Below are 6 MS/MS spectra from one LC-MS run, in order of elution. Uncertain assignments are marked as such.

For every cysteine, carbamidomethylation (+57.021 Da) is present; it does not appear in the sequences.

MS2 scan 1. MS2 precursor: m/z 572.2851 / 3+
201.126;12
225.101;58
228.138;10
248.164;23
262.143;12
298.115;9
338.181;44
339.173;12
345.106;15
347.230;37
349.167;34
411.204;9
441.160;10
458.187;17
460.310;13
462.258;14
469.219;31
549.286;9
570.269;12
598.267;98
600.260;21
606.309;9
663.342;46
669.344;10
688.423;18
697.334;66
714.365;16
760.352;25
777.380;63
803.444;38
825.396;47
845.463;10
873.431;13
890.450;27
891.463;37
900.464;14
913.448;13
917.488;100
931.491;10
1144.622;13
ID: SHLMEVQLNGGSISDK (confident)
Mass error: -1.2 ppm; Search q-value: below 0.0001
Annotation: b(2) at 225.101; y(2) at 262.143; b(3) at 338.181; y(3) at 349.167; y(4) at 462.258; b(4) at 469.219; y(5) at 549.286; a(5) at 570.269; b(5) at 598.267; y(6) at 606.309; y(7) at 663.342; a(6) at 669.344; b(6) at 697.334; y(8)-NH3 at 760.352; y(8) at 777.380; b(7) at 825.396; y(9)-NH3 at 873.431; y(9) at 890.450

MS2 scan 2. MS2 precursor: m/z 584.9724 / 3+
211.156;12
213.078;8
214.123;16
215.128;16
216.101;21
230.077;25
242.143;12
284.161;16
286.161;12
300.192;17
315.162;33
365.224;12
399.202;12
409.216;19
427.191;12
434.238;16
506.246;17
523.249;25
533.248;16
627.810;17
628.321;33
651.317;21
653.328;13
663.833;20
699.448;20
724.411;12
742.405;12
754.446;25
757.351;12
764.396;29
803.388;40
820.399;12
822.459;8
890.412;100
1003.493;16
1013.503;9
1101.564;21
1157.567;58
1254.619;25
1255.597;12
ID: VNTLAPGPISGTEGFHR (probable)
Mass error: -0.1 ppm; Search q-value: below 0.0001
Annotation: b(3) at 315.162; y(12)(2+) at 627.810; y(7) at 803.388; y(8) at 890.412; y(9) at 1003.493; y(11) at 1157.567; y(12) at 1254.619

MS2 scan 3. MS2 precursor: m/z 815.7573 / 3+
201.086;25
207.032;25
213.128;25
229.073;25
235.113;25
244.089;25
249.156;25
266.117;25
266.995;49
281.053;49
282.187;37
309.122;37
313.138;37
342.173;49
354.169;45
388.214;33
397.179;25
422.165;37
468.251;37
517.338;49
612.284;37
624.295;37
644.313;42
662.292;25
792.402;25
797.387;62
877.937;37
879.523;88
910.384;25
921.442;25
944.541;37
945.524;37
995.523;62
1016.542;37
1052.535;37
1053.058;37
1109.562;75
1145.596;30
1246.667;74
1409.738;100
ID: NINNPAIADIYTEHPHQVTVAK (probable)
Mass error: +2.1 ppm; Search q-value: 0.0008
Annotation: b(3) at 342.173; internal NNPA at 397.179; y(5) at 517.338; y(18)(2+) at 995.523; y(19)(2+) at 1052.535; y(20)(2+) at 1109.562; y(10) at 1145.596; y(11) at 1246.667; y(12) at 1409.738

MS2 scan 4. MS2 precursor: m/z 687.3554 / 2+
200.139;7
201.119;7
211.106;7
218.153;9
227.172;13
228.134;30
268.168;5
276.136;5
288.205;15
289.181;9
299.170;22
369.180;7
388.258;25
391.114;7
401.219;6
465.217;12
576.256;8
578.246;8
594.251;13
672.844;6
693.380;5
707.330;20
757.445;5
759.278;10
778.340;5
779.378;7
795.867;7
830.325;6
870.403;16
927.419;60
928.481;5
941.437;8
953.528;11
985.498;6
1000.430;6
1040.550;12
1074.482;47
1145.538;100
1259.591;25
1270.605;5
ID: GYISPYFINTAK (possible)
Annotation: y(2)-H2O at 200.139; y(2) at 218.153; y(6) at 693.380; y(8) at 953.528; y(9) at 1040.550

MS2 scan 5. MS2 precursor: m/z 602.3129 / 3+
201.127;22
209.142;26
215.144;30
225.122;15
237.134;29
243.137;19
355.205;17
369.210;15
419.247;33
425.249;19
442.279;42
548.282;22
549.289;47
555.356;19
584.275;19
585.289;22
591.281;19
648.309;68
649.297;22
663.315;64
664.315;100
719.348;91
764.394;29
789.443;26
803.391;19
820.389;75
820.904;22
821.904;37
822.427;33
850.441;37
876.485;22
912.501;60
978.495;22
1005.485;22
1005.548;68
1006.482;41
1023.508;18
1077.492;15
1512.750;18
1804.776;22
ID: LETAVTLAWTAGSNNTR (probable)
Mass error: +3.0 ppm; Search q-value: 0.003
Annotation: b(2)-H2O at 225.122; b(2) at 243.137; y(5) at 591.281; y(6) at 648.309; y(7) at 719.348; y(8) at 820.389; y(9) at 1006.482; y(10) at 1077.492; b(15)-NH3 at 1512.750

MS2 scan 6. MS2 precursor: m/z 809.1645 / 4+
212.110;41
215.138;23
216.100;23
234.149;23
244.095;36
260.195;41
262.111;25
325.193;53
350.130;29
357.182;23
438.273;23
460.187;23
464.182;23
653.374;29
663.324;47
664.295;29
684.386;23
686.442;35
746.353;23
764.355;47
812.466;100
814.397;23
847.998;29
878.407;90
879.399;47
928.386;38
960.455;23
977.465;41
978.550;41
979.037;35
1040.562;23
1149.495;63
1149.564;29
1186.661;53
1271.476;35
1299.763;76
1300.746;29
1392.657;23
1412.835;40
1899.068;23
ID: KYGQDATNVGDEGGFAPNILENKEALELLK (possible); or KYGQDATNVGDEGGFAPNILENKEALELIK (possible)
The sequence fits with Ile and with Leu.
Annotation (top candidate): y(2) at 260.195; internal PNIL at 438.273; y(6) at 686.442; b(7)-H2O at 746.353; b(7) at 764.355; y(14)(2+) at 812.466; y(15)(2+) at 847.998; b(8) at 878.407; b(9)-NH3 at 960.455; b(9) at 977.465; y(18)(2+) at 978.550; b(11) at 1149.495; y(10) at 1186.661; y(11) at 1299.763; y(12) at 1412.835; y(17) at 1899.068

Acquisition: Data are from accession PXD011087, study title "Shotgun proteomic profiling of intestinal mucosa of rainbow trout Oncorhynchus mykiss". Biological source: Oncorhynchus mykiss. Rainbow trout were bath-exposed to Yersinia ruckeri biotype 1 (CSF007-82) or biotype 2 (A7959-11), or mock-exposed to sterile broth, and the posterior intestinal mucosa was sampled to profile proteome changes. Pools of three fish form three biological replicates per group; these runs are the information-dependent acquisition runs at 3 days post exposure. Recorded for this sample: material: posterior intestinal mucosa; treatment: Yersinia ruckeri biotype 2 (A7959-11) bath exposure; time: 3 days post exposure; extract: FASP tryptic digest. Protease: trypsin. Run on TripleTOF 5600.